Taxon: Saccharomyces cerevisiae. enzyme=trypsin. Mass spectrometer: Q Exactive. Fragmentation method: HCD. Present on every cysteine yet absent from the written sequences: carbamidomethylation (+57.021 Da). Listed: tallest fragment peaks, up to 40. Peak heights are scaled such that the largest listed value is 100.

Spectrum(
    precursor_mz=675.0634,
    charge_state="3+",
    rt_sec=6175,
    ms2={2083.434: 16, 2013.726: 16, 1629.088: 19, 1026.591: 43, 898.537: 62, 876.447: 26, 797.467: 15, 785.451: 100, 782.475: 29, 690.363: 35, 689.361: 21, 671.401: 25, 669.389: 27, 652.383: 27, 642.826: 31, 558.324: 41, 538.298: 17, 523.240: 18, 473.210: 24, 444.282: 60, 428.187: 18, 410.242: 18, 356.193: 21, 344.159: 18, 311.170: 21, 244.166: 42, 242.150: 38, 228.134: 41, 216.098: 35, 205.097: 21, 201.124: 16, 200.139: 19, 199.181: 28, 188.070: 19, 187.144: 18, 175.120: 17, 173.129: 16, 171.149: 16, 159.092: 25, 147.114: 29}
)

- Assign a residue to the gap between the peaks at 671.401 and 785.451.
  Spacing 114.050 -> asparagine (N), residue mass 114.043.

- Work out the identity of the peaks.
  147.114 y1; 444.282 y4; 558.324 y5; 671.401 y6; 785.451 y7; 898.537 y8; 1026.591 y9; 242.150 b2; 356.193 b3; 669.389 b6; 782.475 b7; 538.298 b5-18; 173.129 int. LS-28; 200.139 int. NL-28; 201.124 int. LS; 216.098 int. SQ; 228.134 int. NL; 344.159 int. SQQ

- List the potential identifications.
  1) LQNLSILSQQLNLNPSIK [90%]

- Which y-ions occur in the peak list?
  y1, y4, y5, y6, y7, y8 and y9.

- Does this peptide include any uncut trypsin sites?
  No site was missed.